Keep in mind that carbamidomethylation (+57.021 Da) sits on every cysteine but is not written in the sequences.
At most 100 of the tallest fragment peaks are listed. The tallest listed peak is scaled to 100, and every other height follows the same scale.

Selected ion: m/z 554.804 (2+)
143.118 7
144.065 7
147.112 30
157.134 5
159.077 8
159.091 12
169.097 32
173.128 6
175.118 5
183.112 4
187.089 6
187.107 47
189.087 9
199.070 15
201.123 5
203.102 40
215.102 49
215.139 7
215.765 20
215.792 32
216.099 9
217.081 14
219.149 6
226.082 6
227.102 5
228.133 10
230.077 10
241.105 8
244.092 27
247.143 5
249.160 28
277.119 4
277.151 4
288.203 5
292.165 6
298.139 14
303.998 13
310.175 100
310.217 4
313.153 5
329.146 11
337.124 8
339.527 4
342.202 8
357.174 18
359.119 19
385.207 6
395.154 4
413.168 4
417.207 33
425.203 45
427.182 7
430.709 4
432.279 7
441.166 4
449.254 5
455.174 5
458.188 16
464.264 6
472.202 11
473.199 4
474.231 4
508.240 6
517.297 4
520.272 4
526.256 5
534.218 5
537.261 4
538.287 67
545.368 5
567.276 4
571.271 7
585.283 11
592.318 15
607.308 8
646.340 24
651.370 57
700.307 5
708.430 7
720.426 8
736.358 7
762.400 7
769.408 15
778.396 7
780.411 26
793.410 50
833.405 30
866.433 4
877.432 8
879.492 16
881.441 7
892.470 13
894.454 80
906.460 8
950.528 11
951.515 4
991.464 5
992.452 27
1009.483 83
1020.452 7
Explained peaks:
- 147.112: y1
- 432.279: y4
- 545.368: y5
- 708.430: y6
- 879.492: y8
- 950.528: y9
- 159.077: b2
Candidate sequences: {"ASAGNYIATLK": 0.90}
PTMs: none | Molecular formula: C49H81N13O16 | Calculated mass: 1107.5924 Da | Intensity explained: 5% | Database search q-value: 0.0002 | Order not fixed by the main ion series: A1-S2, G4-N5, A8-L10

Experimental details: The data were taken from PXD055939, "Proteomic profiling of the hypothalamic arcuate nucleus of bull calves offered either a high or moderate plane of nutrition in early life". Sampled organism(s): Bos taurus. Recorded for this sample: material: hypothalamic arcuate nucleus. Digestion of the proteins employed trypsin. Fragmentation: HCD; instrument: Q Exactive HF.